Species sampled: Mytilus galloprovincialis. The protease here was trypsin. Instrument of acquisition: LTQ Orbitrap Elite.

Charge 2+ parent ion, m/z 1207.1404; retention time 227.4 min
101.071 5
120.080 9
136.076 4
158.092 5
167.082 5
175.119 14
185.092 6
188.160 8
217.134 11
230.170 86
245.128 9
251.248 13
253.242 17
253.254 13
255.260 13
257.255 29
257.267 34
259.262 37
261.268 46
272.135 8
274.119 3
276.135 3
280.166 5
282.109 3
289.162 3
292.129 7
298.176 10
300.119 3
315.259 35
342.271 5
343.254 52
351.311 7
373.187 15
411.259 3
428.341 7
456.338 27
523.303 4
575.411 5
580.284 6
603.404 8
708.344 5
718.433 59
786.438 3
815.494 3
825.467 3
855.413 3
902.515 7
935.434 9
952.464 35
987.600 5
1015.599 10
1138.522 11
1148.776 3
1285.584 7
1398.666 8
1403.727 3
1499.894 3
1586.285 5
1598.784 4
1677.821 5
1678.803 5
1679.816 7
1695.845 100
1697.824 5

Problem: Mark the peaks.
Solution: immonium Q at 101.07 | immonium F at 120.08 | immonium Y at 136.08 | y1-NH3 at 158.09 | int(PS-H2O) at 167.08 | y1 at 175.12 | int(PS) at 185.09 | int(PF-CO) at 217.13 | tag ion at 230.17 | int(PF) at 245.13 | y2-NH3 at 272.14 | int(FQ) at 276.14 | int(PSL-H2O) at 280.17 | int(DPS-H2O) at 282.11 | y2 at 289.16 | int(QY) at 292.13 | int(PSL) at 298.18 | int(DPS) at 300.12 | a1 at 315.26 | b1 at 343.25 | int(PFQ) at 373.19 | int(PSLL) at 411.26 | a2 at 428.34 | b2 at 456.34 | a3 at 575.41 | y4 at 580.28 | b3 at 603.40 | y5 at 708.34 | b4 at 718.43 | b5 at 815.49 | y6 at 855.41 | b6 at 902.52 | y7-NH3 at 935.43 | y7 at 952.46 | a7 at 987.60 | b7 at 1015.60 | y9 at 1138.52 | y10 at 1285.58 | y11 at 1398.67 | y13 at 1598.78 | y14-H2O at 1677.82 | y14-NH3 at 1678.80 | y14-NH3 isotope at 1679.82 | y14 at 1695.85

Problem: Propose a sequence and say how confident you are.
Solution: (+229.16)-LLFDPSLLFGEPFQYQNR, probability 99%

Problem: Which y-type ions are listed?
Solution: y1, y2, y4, y5, y6, y7, y9, y10, y11, y13 and y14.

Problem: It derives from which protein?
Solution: prostaglandin-endoperoxide synthase (MGAL_10B072841, A0A8B6H908), residues 344 to 361.

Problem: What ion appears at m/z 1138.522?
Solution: m/z 1138.522 = y9; the last 9 residues (GEPFQYQNR), charge 1+.

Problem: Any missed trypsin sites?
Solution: No missed sites.